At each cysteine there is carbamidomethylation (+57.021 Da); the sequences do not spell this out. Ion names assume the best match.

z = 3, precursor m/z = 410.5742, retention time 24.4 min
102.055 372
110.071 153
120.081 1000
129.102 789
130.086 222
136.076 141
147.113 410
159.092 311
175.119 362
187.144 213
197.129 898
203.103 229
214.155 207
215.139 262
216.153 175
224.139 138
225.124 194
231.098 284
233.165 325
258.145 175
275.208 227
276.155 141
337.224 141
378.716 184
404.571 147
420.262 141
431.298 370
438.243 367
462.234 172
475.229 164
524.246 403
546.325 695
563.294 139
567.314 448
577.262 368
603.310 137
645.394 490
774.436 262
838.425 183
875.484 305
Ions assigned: imm E at 102.055 | y1-H2O at 129.102 | y1-NH3 at 130.086 | y1 at 147.113 | internal IT-CO at 187.144 | internal IT-H2O at 197.129 | internal TE-CO at 203.103 | a2 at 214.155 | internal IT at 215.139 | y4 2+ at 216.153 | b2-H2O at 224.139 | b2-NH3 at 225.124 | internal TE at 231.098 | y2 at 275.208 | b3-H2O at 337.224 | y7-H2O 2+ at 378.716 | parent-H2O 3+ at 404.571 | y4 at 431.298 | y8 2+ at 438.243 | y5 at 546.325 | b5-H2O at 567.314 | y6 at 645.394 | y7 at 774.436 | b8-H2O at 838.425 | y8 at 875.484
Matches:
* QLITEVDGVKK (confidence 99%)
Modified residues: none | Monoisotopic mass: 1228.7027 Da | Backbone bonds with an ion: 7 of 10 | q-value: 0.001 | Protein's organism: Streptomyces albidoflavus | Neutral mass: 1228.701 Da | Cleavage: one end was not made by the enzyme | Residues whose order the peaks leave open: Q1-I3, G8-V9

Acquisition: Protease for the digest: trypsin. Fragmentation was carried out by HCD, with Orbitrap Exploris 480 as the instrument.